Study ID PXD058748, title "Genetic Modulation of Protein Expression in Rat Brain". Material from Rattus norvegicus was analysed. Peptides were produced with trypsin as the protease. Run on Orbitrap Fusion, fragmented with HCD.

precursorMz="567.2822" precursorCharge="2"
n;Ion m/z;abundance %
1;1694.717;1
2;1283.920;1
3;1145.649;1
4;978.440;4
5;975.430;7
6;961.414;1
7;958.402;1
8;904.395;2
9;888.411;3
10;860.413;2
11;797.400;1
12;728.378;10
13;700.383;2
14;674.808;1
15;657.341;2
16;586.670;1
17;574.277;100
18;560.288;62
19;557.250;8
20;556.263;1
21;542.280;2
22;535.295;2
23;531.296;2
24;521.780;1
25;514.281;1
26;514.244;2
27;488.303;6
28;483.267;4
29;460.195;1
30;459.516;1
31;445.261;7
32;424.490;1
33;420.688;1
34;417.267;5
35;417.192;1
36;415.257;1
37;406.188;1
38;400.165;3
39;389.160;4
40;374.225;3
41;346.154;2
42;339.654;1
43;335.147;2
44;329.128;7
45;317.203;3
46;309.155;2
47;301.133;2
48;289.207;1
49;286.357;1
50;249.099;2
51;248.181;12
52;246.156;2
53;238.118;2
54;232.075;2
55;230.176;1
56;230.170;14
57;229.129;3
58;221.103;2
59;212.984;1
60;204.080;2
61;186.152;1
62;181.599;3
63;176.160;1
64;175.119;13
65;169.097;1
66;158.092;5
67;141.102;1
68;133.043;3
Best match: [TMT6plex]-SGADPAC[Carbamidomethyl]AR, probability 99%
PTMs: a TMT 6/10/11-plex tag on the N-terminus and carbamidomethylation on C7
Monoisotopic mass: 1132.5498 Da
Mass error: +0.0 ppm
Matched intensity: 77%
Cleavages seen: 8 of 8
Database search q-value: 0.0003
Protein's organism: Rattus norvegicus
Measured neutral mass: 1132.550 Da
Order not fixed by the main ion series: none
What each peak is: 175.119: y1 | 246.156: y2 | 406.188: y3 | 574.277: y5 | 317.203: b1 | 374.225: b2 | 445.261: b3 | 560.288: b4 | 657.341: b5 | 728.378: b6 | 888.411: b7 | 158.092: y1-NH3 | 229.129: y2-NH3 | 389.160: y3-NH3 | 460.195: y4-NH3 | 557.250: y5-NH3 | 542.280: b4-H2O | 289.207: a1 | 417.267: a3 | 700.383: a6 | 860.413: a7 | 141.102: PA-CO internal | 169.097: PA internal | 204.080: AC[Carbamidomethyl]-CO internal | 232.075: AC[Carbamidomethyl] internal | 329.128: PAC[Carbamidomethyl] internal | 400.165: PAC[Carbamidomethyl]A internal | 133.043: imm. C(cam) | 230.170: cleaved tag